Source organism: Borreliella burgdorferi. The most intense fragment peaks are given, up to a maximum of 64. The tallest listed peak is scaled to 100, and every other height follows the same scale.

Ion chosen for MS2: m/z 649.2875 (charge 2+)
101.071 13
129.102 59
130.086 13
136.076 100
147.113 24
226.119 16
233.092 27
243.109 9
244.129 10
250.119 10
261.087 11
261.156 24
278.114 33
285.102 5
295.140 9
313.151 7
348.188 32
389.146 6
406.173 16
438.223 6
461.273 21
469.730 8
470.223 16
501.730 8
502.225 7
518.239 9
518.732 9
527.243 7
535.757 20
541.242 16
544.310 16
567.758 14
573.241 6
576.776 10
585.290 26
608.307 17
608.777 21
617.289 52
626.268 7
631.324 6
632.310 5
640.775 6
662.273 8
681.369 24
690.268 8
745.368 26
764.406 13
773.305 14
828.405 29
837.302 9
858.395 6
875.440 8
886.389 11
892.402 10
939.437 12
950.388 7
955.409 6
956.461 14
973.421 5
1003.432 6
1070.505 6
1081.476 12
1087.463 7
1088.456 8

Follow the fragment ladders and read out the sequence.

Precursor m/z 649.2875 at 2+ works out to 1296.560 Da neutral mass.

The y ladder begins at 19.018 (water plus a proton) and is read from the C-terminus:
y1 147.113: +128.095 = K
y2 261.156: +114.043 = N
y3 348.188: +87.032 = S
y4 461.273: +113.085 = L/I
y5 608.307: +147.034 = M(+15.99)
y6 745.368: +137.061 = H
y7 892.402: +147.034 = M(+15.99)
Delta (MH+ - last y): 405.17 = a stretch of undetermined residues

Series: b; read from: N-terminus; start: a proton (1.007):
b2 278.114: +277.107 = perhaps N + Y (order unknown)
b3 406.173: +128.059 = Q
b5 690.268: +284.095 = perhaps H + M(+15.99) (order unknown)
b6 837.302: +147.034 = M(+15.99)
b7 950.388: +113.086 = L/I
Delta mass, final b ion to full peptide (MH+ minus water): 329.17 = a stretch of undetermined residues

Together the steps give [gap 277.107]QM(ox)HM(ox)LSNK, with each open stretch written as its mass. I and L are not distinguished.

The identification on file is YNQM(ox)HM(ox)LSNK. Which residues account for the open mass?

277.107 = YN (calculated 277.106)
Calculated mass 1296.559 Da; observed 1296.560 Da.

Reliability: firm, 99%
Labelled peaks:
y1 147.113
y2 261.156
y3 348.188
y4 461.273
y5 608.307
y6 745.368
y7 892.402
y9^2 567.758
b2 278.114
b3 406.173
b5 690.268
b6 837.302
b7 950.388
y1-H2O 129.102
y1-NH3 130.086
y2-NH3 244.129
y5-CH4SO 544.310
y6-CH4SO 681.369
y7-CH4SO 828.405
y8-CH4SO 956.461
y8-NH3 1003.432
y8-H2O^2 501.730
y8-NH3^2 502.225
y9-CH4SO 1070.505
y9-CH4SO^2 535.757
b2-NH3 261.087
b3-NH3 389.146
b5-CH4SO 626.268
b6-CH4SO 773.305
b7-CH4SO 886.389
b8-CH4SO 973.421
b9-CH4SO 1087.463
a2 250.119
a5 662.273
parent-CH4SO^2 617.289
parent-NH3^2 640.775
NQ internal 243.109
M(ox)H internal 285.102
Imm-Q 101.071
Imm-Y 136.076
b9-CH4SO 13C 1088.456